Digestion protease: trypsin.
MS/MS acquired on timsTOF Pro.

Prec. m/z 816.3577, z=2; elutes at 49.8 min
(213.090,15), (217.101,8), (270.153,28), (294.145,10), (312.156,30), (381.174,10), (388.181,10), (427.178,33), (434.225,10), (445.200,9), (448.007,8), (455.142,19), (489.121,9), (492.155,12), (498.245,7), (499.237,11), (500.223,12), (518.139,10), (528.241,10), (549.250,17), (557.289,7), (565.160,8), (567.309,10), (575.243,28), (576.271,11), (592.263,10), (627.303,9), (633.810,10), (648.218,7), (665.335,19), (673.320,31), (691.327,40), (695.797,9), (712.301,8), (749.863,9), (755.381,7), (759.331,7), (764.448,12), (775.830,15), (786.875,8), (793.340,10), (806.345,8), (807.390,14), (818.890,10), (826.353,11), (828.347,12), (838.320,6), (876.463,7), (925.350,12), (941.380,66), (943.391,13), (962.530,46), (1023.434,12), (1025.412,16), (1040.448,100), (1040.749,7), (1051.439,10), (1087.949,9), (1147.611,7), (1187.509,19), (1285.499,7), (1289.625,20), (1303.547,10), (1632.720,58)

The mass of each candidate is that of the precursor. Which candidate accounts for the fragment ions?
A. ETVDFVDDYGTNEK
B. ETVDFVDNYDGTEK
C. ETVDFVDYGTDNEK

The answer is B.

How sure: 0.99
Interpreted peaks: y9 1040.448; y8 941.380; b6 691.327; b4-H2O 427.178; b6-H2O 673.320; b3-H2O 312.156; y10 1187.509; y5 549.250; b2-H2O 213.090; y9-NH3 1023.434; y7 826.353; y4 434.225; b5 592.263; b4 445.200; y6 712.301; b7 806.345; y11-NH3 1285.499